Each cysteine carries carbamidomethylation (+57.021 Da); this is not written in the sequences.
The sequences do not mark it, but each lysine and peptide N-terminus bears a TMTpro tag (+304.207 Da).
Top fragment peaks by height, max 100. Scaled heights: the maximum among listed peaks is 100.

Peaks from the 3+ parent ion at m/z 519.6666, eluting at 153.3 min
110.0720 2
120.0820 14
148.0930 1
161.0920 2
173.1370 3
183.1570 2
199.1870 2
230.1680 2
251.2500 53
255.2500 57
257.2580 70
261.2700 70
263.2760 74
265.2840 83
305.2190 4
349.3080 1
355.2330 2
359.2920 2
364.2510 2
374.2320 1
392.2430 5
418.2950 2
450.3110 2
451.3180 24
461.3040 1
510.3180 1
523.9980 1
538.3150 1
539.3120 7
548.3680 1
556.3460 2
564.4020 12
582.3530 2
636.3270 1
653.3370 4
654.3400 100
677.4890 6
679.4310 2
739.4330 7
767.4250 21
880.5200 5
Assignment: SFDLLILK
ID confidence: very high, 99%
Alternative assignments: none found
Monoisotopic mass: 1555.9835 Da; Precursor mass error: -3.5 ppm; Order not fixed by the main ion series: none
Ion assignments: 120.0820 immonium F, 364.2510 a1, 392.2430 b1, 451.3180 y1, 539.3120 b2, 564.4020 y2, 636.3270 b3-H2O, 654.3400 b3, 677.4890 y3, 739.4330 a4, 767.4250 b4

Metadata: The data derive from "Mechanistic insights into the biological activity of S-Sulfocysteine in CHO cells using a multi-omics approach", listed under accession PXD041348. Sample source (organism): Cricetulus griseus. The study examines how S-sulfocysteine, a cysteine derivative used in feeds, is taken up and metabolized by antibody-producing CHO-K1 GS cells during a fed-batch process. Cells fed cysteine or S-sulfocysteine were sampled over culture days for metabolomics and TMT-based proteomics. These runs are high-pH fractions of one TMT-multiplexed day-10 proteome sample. Conditions of this sample: run type: fraction series; strain: CHO-K1 GS; material: cells; extract: tryptic peptides, high pH reversed-phase fraction; fraction: fraction 4. The digest was prepared with trypsin. Instrument | timsTOF Pro.